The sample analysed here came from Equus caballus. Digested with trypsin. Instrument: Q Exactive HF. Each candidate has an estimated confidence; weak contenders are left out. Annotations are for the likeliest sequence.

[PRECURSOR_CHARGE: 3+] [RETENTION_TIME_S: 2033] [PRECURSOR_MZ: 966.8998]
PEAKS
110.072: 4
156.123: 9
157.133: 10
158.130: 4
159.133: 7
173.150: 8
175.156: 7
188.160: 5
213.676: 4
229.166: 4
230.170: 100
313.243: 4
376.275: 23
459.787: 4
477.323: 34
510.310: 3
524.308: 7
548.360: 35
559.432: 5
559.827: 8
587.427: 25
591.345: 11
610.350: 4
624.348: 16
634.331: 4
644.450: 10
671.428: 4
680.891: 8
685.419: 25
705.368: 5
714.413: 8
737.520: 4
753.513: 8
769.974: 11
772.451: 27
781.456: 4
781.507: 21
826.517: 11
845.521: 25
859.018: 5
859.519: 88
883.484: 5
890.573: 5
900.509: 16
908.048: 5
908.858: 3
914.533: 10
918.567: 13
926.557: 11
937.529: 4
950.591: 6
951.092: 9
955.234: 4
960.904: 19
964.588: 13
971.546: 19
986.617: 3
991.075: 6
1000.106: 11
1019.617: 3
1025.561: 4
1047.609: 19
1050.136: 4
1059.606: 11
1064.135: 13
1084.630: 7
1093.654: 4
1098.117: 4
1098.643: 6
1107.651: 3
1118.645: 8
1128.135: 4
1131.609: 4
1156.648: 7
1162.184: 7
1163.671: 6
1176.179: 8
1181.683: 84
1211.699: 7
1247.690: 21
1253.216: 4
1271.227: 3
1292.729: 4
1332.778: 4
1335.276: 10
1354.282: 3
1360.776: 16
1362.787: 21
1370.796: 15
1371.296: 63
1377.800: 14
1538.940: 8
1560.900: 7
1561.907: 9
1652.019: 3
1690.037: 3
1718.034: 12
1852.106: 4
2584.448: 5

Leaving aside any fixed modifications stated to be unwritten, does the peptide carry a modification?
Yes: a TMT 6/10/11-plex tag on the N-terminus, a TMT 6/10/11-plex tag on K1, a TMT 6/10/11-plex tag on K9 and a TMT 6/10/11-plex tag on K18.

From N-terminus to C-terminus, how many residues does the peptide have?
Length: 18 residues.

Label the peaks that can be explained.
376.28 y1; 477.32 y2; 548.36 y3; 685.42 y4; 772.45 y5; 900.51 y6; 971.55 y7; 1084.63 y8; 1181.68 y9; 591.35 y9(2+); 1538.94 y10; 769.97 y10(2+); 1652.02 y11; 826.52 y11(2+); 1852.11 y13; 926.56 y13(2+); 991.08 y14(2+); 1059.61 y15(2+); 1128.14 y16(2+); 1156.65 y17(2+); 587.43 b1; 644.45 b2; 781.51 b3; 918.57 b4; 459.79 b4(2+); 1047.61 b5; 524.31 b5(2+); 1118.65 b6; 559.83 b6(2+); 1247.69 b7; 624.35 b7(2+); 1360.78 b8; 680.89 b8(2+); 1718.03 b9; 859.52 b9(2+); 908.05 b10(2+); 964.59 b11(2+); 1000.11 b12(2+); 1064.14 b13(2+); 1107.65 b14(2+); 1176.18 b15(2+); 1211.70 b16(2+); 883.48 y6-NH3; 1163.67 y9-H2O; 1098.64 b14-H2O(2+); 1253.22 b17-H2O(2+); 559.43 a1; 753.51 a3; 890.57 a4; 1019.62 a5; 1332.78 a8; 1690.04 a9; 960.90 p-H2O(3+); 634.33 int PLAQSH; 671.43 int AELK(+229.16); 110.07 imm. H; 230.17 cleaved tag

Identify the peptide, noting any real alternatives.
(+229.16)-K(+229.16)GHHEAELK(+229.16)PLAQSHATK(+229.16)
Confidence: 99%
Alternatives: none close

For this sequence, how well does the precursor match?
theoretical_mz=966.9076; error=-8.1 ppm.